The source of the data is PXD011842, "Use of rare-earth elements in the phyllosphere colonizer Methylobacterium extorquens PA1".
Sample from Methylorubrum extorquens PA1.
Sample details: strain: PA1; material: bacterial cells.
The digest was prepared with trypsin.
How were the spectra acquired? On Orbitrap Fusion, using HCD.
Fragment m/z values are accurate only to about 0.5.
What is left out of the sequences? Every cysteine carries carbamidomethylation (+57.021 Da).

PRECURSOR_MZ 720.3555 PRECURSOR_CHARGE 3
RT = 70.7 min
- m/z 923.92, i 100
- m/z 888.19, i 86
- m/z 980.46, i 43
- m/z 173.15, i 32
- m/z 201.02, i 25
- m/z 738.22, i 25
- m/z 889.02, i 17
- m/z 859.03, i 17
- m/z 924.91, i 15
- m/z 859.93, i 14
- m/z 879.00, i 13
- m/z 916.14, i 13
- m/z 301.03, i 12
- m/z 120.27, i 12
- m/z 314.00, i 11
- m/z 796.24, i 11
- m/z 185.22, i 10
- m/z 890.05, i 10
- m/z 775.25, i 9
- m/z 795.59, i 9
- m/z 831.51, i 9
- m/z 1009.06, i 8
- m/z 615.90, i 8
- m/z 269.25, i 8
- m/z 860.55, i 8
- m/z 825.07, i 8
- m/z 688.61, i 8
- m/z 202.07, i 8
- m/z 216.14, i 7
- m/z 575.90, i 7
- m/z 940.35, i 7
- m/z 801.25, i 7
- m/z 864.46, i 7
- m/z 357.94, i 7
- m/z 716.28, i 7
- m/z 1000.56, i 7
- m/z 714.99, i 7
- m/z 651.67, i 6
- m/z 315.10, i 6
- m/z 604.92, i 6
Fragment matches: 775.25 = y7, 688.61 = y12++, 738.22 = y13++ +V, 795.59 = y14++ +D, 859.03 = y16++ +GA, 888.19 = y17++ +G, 923.92 = y18++ +A, 615.90 = y18+++, 980.46 = y19++ +L, 201.02 = b2 +SL, 314.00 = b3 +L, 879.00 = y17-H2O++, 173.15 = a2
Assignment: SLLAGGADVLAWDDNAGSRDR
ID confidence: fairly high
Modified residues: none
Theoretical neutral mass: 2158.0403 Da
Precursor error: +2.0 ppm
Organism: Methylorubrum extorquens
Observed mass: 2158.045 Da